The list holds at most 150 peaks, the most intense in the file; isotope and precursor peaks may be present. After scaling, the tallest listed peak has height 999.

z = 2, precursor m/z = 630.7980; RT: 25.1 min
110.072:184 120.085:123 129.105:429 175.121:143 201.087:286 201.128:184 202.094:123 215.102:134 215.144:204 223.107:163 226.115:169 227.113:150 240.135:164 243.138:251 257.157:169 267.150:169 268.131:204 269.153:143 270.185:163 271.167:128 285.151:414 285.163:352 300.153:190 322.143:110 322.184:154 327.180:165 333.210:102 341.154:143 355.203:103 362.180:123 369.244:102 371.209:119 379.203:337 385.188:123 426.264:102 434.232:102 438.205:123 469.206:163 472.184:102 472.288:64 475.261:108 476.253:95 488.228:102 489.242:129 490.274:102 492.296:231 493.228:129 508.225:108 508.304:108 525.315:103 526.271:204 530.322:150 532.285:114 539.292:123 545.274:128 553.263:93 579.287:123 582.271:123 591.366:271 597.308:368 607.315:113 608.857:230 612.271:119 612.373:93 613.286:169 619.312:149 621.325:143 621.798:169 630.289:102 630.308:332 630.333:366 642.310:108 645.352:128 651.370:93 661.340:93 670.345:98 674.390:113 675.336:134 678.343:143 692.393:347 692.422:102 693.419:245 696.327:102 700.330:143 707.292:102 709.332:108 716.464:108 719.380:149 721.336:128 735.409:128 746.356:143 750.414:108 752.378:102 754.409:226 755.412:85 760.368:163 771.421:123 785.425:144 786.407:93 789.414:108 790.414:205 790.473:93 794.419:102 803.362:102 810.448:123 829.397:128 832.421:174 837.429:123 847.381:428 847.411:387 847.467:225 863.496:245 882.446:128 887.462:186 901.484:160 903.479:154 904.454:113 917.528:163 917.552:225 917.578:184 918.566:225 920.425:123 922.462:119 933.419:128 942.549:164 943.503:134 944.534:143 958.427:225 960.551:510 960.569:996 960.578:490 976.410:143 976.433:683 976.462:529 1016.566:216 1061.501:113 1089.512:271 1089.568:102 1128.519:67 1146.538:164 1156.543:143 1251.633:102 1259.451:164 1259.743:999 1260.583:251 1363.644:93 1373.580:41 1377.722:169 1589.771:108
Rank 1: NGLESYAFTMK 0.99
PTMs: none | Chemical formula: C56H85N13O18S | Monoisotopic mass: 1259.5856 Da | Precursor mass error: -3.3 ppm | Share of listed intensity explained: 19% | Backbone bonds with an ion: 8 of 10 | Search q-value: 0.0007 | Source protein: Heat shock protein 70 (TASK_LOCUS8837, A0A0R3WDJ2) | Precursor neutral mass: 1259.581 Da
Ion assignments: y8 = 976.43; b3 = 285.15; y7 = 847.41; y5 = 597.31; y3 = 379.20; y9 = 1089.51; y8-H2O = 958.43; b3-NH3 = 268.13; y4 = 526.27; GLE internal = 300.15; a3 = 257.16; b3-H2O = 267.15; precursor-H2O++ = 621.80; y10 = 1146.54; SYAF internal = 469.21; y6 = 760.37; LESY internal = 493.23; y9++ = 545.27; y7-H2O = 829.40; y3-NH3 = 362.18; y5-H2O = 579.29; y10-H2O = 1128.52

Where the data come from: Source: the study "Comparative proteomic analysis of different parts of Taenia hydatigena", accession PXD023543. This one is from Taenia hydatigena. Cyst parts ground in liquid nitrogen with protease inhibitors, centrifuged, filtered; SDS-PAGE, gel bands in-gel digested; nanoLC-MS/MS on LTQ Orbitrap Velos, DDA top 8, HCD; Mascot search against Taenia solium database, iBAQ label-free quantification. The proteins underwent trypsin digestion.